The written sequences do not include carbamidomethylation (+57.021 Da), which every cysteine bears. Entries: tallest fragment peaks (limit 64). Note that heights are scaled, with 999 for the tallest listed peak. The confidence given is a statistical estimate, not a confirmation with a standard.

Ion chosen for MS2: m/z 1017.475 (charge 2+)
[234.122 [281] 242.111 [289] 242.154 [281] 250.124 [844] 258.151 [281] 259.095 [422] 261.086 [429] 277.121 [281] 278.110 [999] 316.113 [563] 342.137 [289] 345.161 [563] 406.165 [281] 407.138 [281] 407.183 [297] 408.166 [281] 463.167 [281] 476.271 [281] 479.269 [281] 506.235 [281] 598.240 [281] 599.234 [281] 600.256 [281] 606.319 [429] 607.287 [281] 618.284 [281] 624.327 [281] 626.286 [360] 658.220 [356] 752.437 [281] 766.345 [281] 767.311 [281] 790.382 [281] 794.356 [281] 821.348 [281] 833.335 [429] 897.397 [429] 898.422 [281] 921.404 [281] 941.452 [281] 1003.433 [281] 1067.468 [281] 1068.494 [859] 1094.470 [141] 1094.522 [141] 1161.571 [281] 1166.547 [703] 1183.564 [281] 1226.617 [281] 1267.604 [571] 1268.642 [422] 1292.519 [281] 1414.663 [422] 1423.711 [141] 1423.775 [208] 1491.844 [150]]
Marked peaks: 476.271 y4 | 1067.468 y9 | 1166.547 y10 | 1267.604 y11 | 1414.663 y12 | 278.110 b2 | 261.086 b2-NH3
Hits: {"NYEVNFTVGEEFEEVTK": "very likely"}
Intensity explained: 19%
Cleavages seen: 6 of 16
Observed mass: 2032.935 Da
Order not fixed by the main ion series: N1-Y2, E3-N5, G9-E13, E14-K17

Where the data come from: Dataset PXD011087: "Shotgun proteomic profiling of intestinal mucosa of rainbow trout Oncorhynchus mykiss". Species of origin: Oncorhynchus mykiss. Conditions of this sample: material: posterior intestinal mucosa; treatment: mock exposure (sterile tryptic soya broth); time: 3 days post exposure; extract: FASP tryptic digest. The protein sample was treated with trypsin for digestion. The experiment used TripleTOF 5600 as its mass spectrometer.